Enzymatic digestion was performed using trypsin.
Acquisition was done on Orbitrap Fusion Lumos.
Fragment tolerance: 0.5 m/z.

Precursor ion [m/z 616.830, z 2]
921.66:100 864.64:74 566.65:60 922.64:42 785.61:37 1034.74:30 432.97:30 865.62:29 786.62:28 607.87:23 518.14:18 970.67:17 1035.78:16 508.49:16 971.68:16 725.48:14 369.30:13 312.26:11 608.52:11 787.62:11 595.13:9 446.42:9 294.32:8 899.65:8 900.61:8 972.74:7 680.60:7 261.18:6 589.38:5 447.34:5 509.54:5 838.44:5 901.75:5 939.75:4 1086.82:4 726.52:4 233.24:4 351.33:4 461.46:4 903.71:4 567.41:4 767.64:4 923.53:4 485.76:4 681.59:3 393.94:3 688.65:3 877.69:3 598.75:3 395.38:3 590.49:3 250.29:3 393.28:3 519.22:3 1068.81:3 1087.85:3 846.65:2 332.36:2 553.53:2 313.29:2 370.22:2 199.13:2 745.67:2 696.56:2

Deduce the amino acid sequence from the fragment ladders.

Precursor: m/z 616.830; charge: 2+; neutral mass: 1231.645 Da.

The y series is read from the C-terminus and starts from water plus a proton (19.018):
y ion 395.38: +376.36 = an open gap
y ion 508.49: +113.11 = L/I
y ion 680.60: +172.11 = tentatively A + T, or D + G, order unknown
y ion 767.64: +87.04 = S
y ion 864.64: +97.00 = P
y ion 921.66: +57.02 = G
y ion 1034.74: +113.08 = L/I
The last y ion falls 197.91 short of MH+, which corresponds to tentatively P + T, or V + V, order unknown

Series: b; read from: N-terminus; start: a proton (1.007):
b2 199.13: +198.12 = tentatively P + T, or V + V, order unknown
b3 312.26: +113.13 = L/I
b4 369.30: +57.04 = G
b6 553.53: +184.23 = tentatively A + L/I, or P + S, order unknown
b8 725.48: +171.95 = tentatively A + T, or D + G, order unknown
b9 838.44: +112.96 = L/I
b10 939.75: +101.31 = T
b11 1086.82: +147.07 = F
Interval from the last b ion to the full peptide (MH+ less H2O): 127.82 = K/Q

That gives <gap 198.12>LGPS<gap 171.95>LTF(K/Q); these steps do not settle the rest. Read L as L or I.

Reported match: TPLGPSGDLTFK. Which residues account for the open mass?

Gap 198.12 -> TP (198.100)
Gap 171.95 -> GD (172.048)
Calculated mass 1231.645 Da; observed 1231.645 Da.

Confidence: 99%
Annotation: 199.13 = b2+ | 294.32 = y2+ or b3-H2O+ | 312.26 = b3+ | 351.33 = b4-H2O+ | 369.30 = b4+ | 370.22 = b4+ isotope | 395.38 = y3+ | 432.97 = y8++ | 461.46 = y9++ | 508.49 = y4+ | 509.54 = y4+ isotope | 518.14 = y10++ | 553.53 = b6+ | 566.65 = y11++ | 607.87 = precursor-H2O++ | 680.60 = y6+ | 681.59 = y6+ isotope | 725.48 = b8+ | 726.52 = b8+ isotope | 767.64 = y7+ | 838.44 = b9+ | 846.65 = y8-H2O+ | 864.64 = y8+ | 865.62 = y8+ isotope | 921.66 = y9+ | 922.64 = y9+ isotope | 939.75 = b10+ | 1034.74 = y10+ | 1035.78 = y10+ isotope | 1068.81 = b11-H2O+ | 1086.82 = b11+ | 1087.85 = b11+ isotope